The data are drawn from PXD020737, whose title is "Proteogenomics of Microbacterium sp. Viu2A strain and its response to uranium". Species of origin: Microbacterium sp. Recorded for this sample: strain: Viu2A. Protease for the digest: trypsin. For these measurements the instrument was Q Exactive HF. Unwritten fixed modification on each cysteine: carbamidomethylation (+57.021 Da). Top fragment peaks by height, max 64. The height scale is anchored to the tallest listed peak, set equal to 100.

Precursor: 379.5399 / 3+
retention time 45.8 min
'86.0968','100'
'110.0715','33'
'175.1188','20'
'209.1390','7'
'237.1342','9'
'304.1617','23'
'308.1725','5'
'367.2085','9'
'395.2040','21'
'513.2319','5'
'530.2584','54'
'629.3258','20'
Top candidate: ISGLHVPEER
Est. probability: 90%
Formula: C49H81N15O16; Neutral mass: 1135.598 Da
Peak labels: y1 (175.1188); y2 (304.1617); y4 (530.2584); y5 (629.3258); y4-NH3 (513.2319); int. HV-CO (209.1390); int. HV (237.1342); int. GLH (308.1725); int. SGLH (395.2040); immonium L/I (86.0968); immonium H (110.0715)